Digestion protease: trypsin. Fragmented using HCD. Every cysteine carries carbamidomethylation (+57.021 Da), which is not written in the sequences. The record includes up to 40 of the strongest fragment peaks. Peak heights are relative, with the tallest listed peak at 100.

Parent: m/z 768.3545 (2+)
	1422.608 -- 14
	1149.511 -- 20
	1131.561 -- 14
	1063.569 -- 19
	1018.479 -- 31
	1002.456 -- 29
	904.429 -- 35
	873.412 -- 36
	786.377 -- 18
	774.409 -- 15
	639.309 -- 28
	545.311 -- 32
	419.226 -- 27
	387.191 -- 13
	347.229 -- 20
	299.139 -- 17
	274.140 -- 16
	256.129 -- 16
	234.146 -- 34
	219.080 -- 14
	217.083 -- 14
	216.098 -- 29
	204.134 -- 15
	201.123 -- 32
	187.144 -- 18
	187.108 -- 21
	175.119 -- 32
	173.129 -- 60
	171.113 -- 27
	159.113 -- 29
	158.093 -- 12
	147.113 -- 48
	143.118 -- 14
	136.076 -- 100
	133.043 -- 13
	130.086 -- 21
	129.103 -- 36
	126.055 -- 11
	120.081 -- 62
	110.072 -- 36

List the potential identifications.
IGTDFESFGYGGTGK
Certainty: 0.99
Runners-up: none close

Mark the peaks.
147.113 = y1; 204.134 = y2; 419.226 = y5; 639.309 = y7; 786.377 = y8; 873.412 = y9; 1002.456 = y10; 1149.511 = y11; 1422.608 = y14; 171.113 = b2; 387.191 = b4; 129.103 = y1-H2O; 130.086 = y1-NH3; 187.108 = y2-NH3; 143.118 = a2; 216.098 = GGT internal; 217.083 = TD internal; 120.081 = immonium F; 136.076 = immonium Y
Likely co-fragmented peptide: SVSMLDENGDILSR (2+), giving 175.119 = y1; 274.140 = b3; 774.409 = y7; 1018.479 = y9; 1131.561 = y10